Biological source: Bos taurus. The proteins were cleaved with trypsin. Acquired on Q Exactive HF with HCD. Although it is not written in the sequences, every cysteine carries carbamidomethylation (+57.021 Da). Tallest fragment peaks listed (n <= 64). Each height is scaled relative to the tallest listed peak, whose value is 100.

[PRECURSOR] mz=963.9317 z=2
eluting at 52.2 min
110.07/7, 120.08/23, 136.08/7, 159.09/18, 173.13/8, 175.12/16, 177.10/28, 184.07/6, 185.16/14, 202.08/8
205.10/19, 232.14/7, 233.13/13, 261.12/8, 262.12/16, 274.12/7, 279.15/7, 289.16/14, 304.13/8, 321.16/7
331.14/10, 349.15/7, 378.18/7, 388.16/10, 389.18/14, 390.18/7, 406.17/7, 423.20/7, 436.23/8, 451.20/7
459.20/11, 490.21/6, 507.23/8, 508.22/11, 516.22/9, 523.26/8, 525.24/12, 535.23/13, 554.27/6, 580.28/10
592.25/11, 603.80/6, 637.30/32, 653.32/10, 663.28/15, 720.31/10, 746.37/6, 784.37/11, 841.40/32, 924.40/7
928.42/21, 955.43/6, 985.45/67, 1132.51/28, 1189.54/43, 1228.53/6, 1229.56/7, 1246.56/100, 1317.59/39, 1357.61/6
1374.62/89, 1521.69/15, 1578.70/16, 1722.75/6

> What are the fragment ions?
120.08 = Imm-F | 175.12 = y1 | 177.10 = a2 | 184.07 = internal GSG-H2O | 202.08 = internal GSG | 205.10 = b2 | 232.14 = y2 | 262.12 = b3 | 289.16 = y3 | 321.16 = a4 | 331.14 = b4-H2O | 349.15 = b4 | 378.18 = a5 | 388.16 = b5-H2O | 406.17 = b5 | 436.23 = y4 | 523.26 = y5 | 535.23 = b6-H2O | 580.28 = y6 | 592.25 = b7-H2O | 637.30 = y7 | 663.28 = b8-H2O | 720.31 = b9-H2O | 784.37 = y8 | 841.40 = y9 | 924.40 = b11-H2O | 928.42 = y10 | 985.45 = y11 | 1132.51 = y12 | 1189.54 = y13 | 1228.53 = y14-H2O | 1246.56 = y14 | 1317.59 = y15 | 1374.62 = y16 | 1521.69 = y17 | 1578.70 = y18 | 1722.75 = y20

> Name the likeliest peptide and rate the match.
* GFGSGFGAGGFGSGFGGSFGGR - 0.99

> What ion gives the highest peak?
The peak at m/z 1246.56 is y14: the last 14 residues (GGFGSGFGGSFGGR), charge 1+.

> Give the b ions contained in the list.
b2, b3, b4 and b5.